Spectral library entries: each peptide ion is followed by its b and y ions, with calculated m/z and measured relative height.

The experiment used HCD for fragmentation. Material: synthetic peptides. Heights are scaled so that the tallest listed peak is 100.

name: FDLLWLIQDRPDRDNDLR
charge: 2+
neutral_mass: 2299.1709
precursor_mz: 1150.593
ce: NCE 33
data:
  175.119: 19  # y1
  263.103: 9  # b2
  288.203: 100  # y2
  376.187: 19  # b3
  403.230: 3  # y3
  489.271: 8  # b4
  517.273: 24  # y4
  578.794: 8  # y9^2
  632.300: 13  # y5
  675.350: 6  # b5
  788.401: 7  # y6
  1000.481: 3  # y8
  1006.995: 3  # b16^2
  1063.537: 3  # b17^2
  1156.582: 3  # y9
  1512.751: 10  # y12
  1512.785: 10  # b12

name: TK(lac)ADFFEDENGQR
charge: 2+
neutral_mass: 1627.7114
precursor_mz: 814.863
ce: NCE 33
data:
  175.119: 41  # y1
  302.171: 46  # b2
  303.178: 4  # y2
  360.199: 7  # y3
  373.208: 24  # b3
  474.242: 10  # y4
  488.235: 6  # b4
  603.284: 24  # y5
  718.311: 24  # y6
  847.354: 27  # y7
  994.422: 44  # y8
  1141.491: 39  # y9
  1256.518: 42  # y10
  1327.555: 100  # y11

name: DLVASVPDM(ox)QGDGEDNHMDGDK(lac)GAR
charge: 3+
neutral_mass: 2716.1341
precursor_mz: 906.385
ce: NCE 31
data:
  175.119: 15  # y1
  229.118: 87  # b2
  246.156: 5  # y2
  303.178: 10  # y3
  328.187: 47  # b3
  399.224: 25  # b4
  486.256: 10  # b5
  503.294: 45  # y4
  618.321: 6  # y5
  644.273: 4  # y11^2
  675.342: 26  # y6
  708.794: 1  # y12^2
  737.305: 7  # y13^2
  790.369: 15  # y7
  823.329: 19  # y15^2
  921.409: 19  # y8
  960.876: 13  # y17^2
  1018.389: 9  # y18^2
  1066.916: 100  # y19^2
  1116.450: 7  # y20^2
  1159.966: 9  # y21^2
  1172.511: 14  # y10
  1245.019: 6  # y23^2
  1287.538: 4  # y11
  1416.581: 1  # y12
  1473.602: 11  # y13
  1645.651: 3  # y15
  1773.709: 2  # y16
  1920.745: 4  # y17

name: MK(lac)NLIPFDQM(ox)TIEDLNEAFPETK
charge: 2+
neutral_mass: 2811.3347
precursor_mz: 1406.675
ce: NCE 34
data:
  248.160: 19  # y2
  332.164: 53  # b2
  446.207: 100  # b3
  474.256: 50  # y4
  559.291: 47  # b4
  1048.531: 16  # y9
  1163.558: 10  # y10

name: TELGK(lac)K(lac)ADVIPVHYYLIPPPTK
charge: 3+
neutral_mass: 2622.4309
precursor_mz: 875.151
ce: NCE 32
data:
  147.113: 14  # y1
  221.637: 1  # y4^2
  231.098: 78  # b2
  248.160: 1  # y2
  344.182: 17  # b3
  345.213: 15  # y3
  401.221: 17  # b6^2
  442.266: 26  # y4
  539.319: 100  # y5
  600.330: 1  # b10^2
  601.319: 8  # b5
  614.840: 13  # y10^2
  652.403: 4  # y6
  664.374: 4  # y11^2
  712.900: 19  # y12^2
  769.443: 4  # y13^2
  801.435: 13  # b6
  818.977: 3  # y14^2
  848.451: 4  # b14^2
  872.472: 1  # b7
  912.009: 7  # y16^2
  928.550: 6  # y8
  987.499: 7  # b8
  1012.067: 9  # y17^2
  1091.593: 3  # b18^2
  1091.614: 3  # y9
  1140.635: 4  # y19^2
  1197.178: 8  # y20^2
  1199.652: 2  # b10
  1228.672: 2  # y10
  1424.794: 28  # y12

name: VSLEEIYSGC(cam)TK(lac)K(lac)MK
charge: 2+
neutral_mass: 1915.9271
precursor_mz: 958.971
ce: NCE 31
data:
  147.113: 100  # y1
  187.108: 60  # b2
  278.153: 40  # y2
  300.192: 45  # b3
  429.234: 91  # b4
  478.269: 62  # y3
  558.277: 94  # b5
  623.794: 5  # y9^2
  671.361: 8  # b6
  678.385: 25  # y4
  720.340: 4  # b12^2
  779.433: 53  # y5
  834.424: 21  # b7
  921.456: 17  # b8
  939.464: 13  # y6
  978.478: 3  # b9
  996.485: 66  # y7
  1359.665: 14  # y10

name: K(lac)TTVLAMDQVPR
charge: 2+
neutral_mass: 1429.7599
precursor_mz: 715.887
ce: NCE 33
data:
  175.119: 46  # y1
  272.172: 18  # y2
  302.171: 39  # b2
  371.240: 4  # y3
  403.219: 28  # b3
  499.299: 35  # y4
  502.287: 4  # b4
  565.305: 5  # y10^2
  614.326: 14  # y5
  745.366: 39  # y6
  816.403: 78  # y7
  929.487: 100  # y8
  932.476: 8  # b8
  1028.556: 33  # y9
  1129.603: 77  # y10
  1230.651: 19  # y11

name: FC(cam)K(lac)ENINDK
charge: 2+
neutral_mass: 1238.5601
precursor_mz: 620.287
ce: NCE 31
data:
  147.113: 28  # y1
  262.140: 35  # y2
  376.183: 62  # y3
  432.700: 1  # b6^2
  466.738: 8  # y7^2
  489.267: 20  # y4
  508.222: 1  # b3
  603.310: 49  # y5
  732.352: 68  # y6
  932.468: 100  # y7